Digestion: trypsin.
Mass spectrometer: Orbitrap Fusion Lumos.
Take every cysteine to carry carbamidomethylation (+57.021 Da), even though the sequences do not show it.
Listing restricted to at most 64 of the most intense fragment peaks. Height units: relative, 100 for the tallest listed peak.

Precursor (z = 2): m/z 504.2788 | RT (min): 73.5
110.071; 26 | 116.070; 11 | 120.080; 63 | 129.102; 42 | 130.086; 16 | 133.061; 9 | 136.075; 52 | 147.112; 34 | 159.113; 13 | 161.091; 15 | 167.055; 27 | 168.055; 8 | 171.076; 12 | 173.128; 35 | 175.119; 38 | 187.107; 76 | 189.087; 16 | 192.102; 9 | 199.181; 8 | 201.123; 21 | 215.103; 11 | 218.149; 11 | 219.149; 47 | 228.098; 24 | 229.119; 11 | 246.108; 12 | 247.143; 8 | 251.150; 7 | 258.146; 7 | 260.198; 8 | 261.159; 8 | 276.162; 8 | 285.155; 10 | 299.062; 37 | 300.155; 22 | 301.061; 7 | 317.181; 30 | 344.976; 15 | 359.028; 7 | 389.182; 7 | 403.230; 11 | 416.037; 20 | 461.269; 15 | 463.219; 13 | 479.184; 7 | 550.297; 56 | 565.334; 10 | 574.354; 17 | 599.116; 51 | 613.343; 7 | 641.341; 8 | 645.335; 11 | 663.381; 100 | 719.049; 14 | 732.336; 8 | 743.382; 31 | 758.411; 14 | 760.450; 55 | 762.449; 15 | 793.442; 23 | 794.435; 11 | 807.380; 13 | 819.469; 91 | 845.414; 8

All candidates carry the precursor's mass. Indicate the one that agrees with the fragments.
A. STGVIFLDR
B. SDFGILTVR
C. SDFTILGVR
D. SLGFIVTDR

A.

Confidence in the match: almost certain, 99%
Explained peaks: 120.080 = F immonium; 161.091 = a(2)+; 171.076 = b(2)-H2O+; 175.119 = y(1)+; 189.087 = b(2)+; 228.098 = b(3)-H2O+; 246.108 = b(3)+; 258.146 = int. TGV; 403.230 = y(3)+; 550.297 = y(4)+; 663.381 = y(5)+; 762.449 = y(6)+; 819.469 = y(7)+